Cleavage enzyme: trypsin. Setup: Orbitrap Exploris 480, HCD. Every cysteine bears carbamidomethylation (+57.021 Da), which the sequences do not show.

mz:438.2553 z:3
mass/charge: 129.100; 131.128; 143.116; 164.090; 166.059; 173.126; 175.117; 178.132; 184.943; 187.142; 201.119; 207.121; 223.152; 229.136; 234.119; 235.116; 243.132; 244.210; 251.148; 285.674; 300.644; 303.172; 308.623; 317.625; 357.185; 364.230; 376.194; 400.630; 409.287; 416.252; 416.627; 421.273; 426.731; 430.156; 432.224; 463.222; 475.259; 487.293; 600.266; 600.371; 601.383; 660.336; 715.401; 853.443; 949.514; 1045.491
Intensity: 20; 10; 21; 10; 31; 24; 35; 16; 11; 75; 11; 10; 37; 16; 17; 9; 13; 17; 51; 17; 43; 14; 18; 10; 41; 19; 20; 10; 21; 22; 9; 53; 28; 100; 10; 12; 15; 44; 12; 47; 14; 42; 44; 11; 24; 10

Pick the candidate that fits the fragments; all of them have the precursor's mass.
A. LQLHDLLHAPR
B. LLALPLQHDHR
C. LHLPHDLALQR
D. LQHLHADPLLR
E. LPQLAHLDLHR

Final answer: C, LHLPHDLALQR. Compare the matched b and y ions: 1 for A, 1 for B, 11 for C, 1 for D and 1 for E.

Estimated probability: 0.99
Peak labels:
m/z 175.117: y1
m/z 223.152: a2
m/z 251.148: b2
m/z 303.172: y2
m/z 357.185: b6²⁺
m/z 364.230: b3
m/z 416.252: y3
m/z 426.731: y7²⁺
m/z 463.222: int(LPHD)
m/z 475.259: y8²⁺
m/z 487.293: y4
m/z 600.371: y5
m/z 715.401: y6
m/z 949.514: y8